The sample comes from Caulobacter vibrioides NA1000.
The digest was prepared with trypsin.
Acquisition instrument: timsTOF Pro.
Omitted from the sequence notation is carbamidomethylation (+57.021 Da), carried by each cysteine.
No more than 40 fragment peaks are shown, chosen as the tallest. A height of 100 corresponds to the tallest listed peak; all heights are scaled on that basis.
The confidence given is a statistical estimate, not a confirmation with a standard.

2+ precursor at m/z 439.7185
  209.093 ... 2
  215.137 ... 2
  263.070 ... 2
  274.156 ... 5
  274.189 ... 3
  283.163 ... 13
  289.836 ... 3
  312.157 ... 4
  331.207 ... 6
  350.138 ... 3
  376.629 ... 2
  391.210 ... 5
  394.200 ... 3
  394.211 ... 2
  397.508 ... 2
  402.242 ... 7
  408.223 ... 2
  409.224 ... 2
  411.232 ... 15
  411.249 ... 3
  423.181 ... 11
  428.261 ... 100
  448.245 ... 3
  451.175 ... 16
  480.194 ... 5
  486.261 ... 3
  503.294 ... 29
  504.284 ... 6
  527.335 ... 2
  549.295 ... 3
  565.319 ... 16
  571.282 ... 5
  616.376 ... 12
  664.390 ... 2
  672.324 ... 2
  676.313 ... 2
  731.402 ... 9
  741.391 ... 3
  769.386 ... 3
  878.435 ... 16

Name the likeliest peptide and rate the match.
{"M[+15.9949]DLTGVAR": "probable, 90%"}

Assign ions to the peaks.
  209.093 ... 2 ?
  215.137 ... 2 ?
  263.070 ... 2 b2+
  274.156 ... 5 ?
  274.189 ... 3 ?
  283.163 ... 13 ?
  289.836 ... 3 ?
  312.157 ... 4 b3-CH4SO+
  331.207 ... 6 ?
  350.138 ... 3 ?
  376.629 ... 2 ?
  391.210 ... 5 ?
  394.200 ... 3 ?
  394.211 ... 2 ?
  397.508 ... 2 ?
  402.242 ... 7 y4+
  408.223 ... 2 ?
  409.224 ... 2 ?
  411.232 ... 15 ?
  411.249 ... 3 ?
  423.181 ... 11 ?
  428.261 ... 100 ?
  448.245 ... 3 ?
  451.175 ... 16 ?
  480.194 ... 5 ?
  486.261 ... 3 y5-NH3+
  503.294 ... 29 y5+
  504.284 ... 6 ?
  527.335 ... 2 ?
  549.295 ... 3 ?
  565.319 ... 16 ?
  571.282 ... 5 ?
  616.376 ... 12 y6+
  664.390 ... 2 ?
  672.324 ... 2 ?
  676.313 ... 2 ?
  731.402 ... 9 y7+
  741.391 ... 3 ?
  769.386 ... 3 ?
  878.435 ... 16 precursor+

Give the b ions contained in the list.
b2.